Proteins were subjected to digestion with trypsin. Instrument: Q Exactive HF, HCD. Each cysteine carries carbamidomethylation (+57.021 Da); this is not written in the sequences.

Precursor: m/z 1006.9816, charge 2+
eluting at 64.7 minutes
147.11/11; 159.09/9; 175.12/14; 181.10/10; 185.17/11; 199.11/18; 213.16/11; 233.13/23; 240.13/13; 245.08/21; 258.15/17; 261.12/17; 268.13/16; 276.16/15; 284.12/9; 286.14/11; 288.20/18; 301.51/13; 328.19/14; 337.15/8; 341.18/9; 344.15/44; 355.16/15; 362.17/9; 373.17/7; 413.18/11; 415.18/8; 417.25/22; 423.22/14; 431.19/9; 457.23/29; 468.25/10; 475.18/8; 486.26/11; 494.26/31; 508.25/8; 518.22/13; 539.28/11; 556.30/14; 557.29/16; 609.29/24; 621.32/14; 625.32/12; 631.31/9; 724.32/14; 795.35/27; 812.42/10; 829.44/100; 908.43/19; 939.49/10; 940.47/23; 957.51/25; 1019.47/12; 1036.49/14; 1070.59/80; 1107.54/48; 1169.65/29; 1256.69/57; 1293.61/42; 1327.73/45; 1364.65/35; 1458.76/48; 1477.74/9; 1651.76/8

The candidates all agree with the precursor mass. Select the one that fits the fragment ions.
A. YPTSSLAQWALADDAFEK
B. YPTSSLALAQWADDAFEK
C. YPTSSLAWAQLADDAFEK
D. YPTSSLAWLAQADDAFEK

Answer: C
Totals of matched b and y ions: 13 for A, 12 for B, 15 for C and 13 for D.

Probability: 0.99
Fragment ions:
1107.54: y10
1293.61: y11
1364.65: y12
494.26: y4
795.35: y7
609.29: y5
233.13: a2
908.43: y8
258.15: y2-H2O
261.12: b2
268.13: int PTS-H2O
557.29: int PTSSLA
276.16: y2
724.32: y6
423.22: y3
1036.49: y9
518.22: b5-H2O
1019.47: y9-NH3
147.11: y1
486.26: int PTSSL
286.14: int PTS
362.17: b3
159.09: imm. W
431.19: b4-H2O
1477.74: y13
631.31: b6-H2O
415.18: int LADD
373.17: int PTSS